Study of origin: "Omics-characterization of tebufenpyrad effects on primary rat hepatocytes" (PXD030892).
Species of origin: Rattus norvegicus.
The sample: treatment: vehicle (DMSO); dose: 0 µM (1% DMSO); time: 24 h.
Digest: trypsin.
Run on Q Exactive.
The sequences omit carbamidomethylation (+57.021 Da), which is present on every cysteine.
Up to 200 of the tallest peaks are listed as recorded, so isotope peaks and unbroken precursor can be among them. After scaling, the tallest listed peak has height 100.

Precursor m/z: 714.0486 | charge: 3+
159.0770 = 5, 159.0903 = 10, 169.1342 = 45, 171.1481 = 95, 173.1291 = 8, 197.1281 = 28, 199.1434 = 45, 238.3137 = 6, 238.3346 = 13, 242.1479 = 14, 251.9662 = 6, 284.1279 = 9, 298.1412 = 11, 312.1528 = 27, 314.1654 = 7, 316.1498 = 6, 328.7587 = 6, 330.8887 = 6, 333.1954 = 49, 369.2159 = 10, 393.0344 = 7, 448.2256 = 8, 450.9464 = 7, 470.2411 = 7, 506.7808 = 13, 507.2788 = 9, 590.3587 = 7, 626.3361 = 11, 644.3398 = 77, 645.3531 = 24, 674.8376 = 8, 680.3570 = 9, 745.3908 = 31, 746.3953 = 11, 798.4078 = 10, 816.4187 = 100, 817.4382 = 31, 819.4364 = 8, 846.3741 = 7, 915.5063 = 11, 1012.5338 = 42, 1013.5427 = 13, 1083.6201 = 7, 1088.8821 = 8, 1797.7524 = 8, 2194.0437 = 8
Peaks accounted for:
159.0770	int(AS)
159.0903	W immonium
169.1342	int(PV-CO)
171.1481	a(2)
197.1281	int(PV)
199.1434	b(2)
242.1479	int(LQ)
298.1412	int(DSL-H2O)
314.1654	b(3)
316.1498	int(DSL)
333.1954	y(2)
369.2159	int(PVAT)
448.2256	y(3)
506.7808	y(9)++
507.2788	y(9)++ M+1
626.3361	y(5)-H2O
644.3398	y(5)
745.3908	y(6)
746.3953	y(6) M+1
798.4078	y(7)-H2O
816.4187	y(7)
915.5063	y(8)
1012.5338	y(9)
1013.5427	y(9) M+1
Leading candidate: VVDSLQLTASNPVATPVDWK (probable, 90%)
PTMs: none | Chemical formula: C96H154N24O31 | Theoretical neutral mass: 2139.1212 Da | Precursor error: +1.3 ppm | Share of listed intensity explained: 74% | Bond coverage: 9 of 19 | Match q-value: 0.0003 | Organism: Rattus norvegicus | Neutral mass: 2139.124 Da